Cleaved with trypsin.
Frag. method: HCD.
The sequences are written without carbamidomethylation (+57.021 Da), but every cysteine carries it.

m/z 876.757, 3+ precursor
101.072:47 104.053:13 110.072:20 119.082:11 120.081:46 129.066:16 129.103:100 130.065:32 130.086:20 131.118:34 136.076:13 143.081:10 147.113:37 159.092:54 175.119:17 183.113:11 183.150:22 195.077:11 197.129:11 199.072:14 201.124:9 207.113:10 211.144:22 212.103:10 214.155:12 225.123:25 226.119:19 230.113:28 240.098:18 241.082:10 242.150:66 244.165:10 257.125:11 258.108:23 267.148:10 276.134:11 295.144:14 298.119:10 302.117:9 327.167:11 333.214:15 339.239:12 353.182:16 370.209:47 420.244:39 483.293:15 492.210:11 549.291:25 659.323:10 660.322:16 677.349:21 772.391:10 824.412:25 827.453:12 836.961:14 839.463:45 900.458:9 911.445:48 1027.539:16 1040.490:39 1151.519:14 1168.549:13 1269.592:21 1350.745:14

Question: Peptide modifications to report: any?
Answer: None.

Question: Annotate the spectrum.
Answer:
147.11: y1 +K
333.21: y3 +SV
420.24: y4 +S
549.29: y5 +E
677.35: y6 +Q
824.41: y7 +F
911.45: y8 +S
1040.49: y9 +E
1168.55: y10 +Q
1269.59: y11 +T
242.15: b2 +IQ
370.21: b3 +Q
483.29: b4 +L
827.45: b7 +KSE
129.10: y1-H2O
130.09: y1-NH3
660.32: y6-NH3
1151.52: y10-NH3
225.12: b2-NH3
353.18: b3-NH3
214.16: a2
212.10: int. TQ-H2O
230.11: int. TQ
240.10: int. QE-H2O
257.13: int. QQ
258.11: int. QE
276.13: int. FQ
492.21: int. QESF
101.07: immonium Q
104.05: immonium M
120.08: immonium F
159.09: immonium W

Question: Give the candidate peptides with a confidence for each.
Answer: IQQLKSEWQSMTQESFQESSVK
Match probability: 0.99
Other contenders: nothing close

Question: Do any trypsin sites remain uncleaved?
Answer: 1; cleavage was missed after K5.

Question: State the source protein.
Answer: SUN domain-containing protein 2 (SUN2, Q9UH99), residues 388 to 409.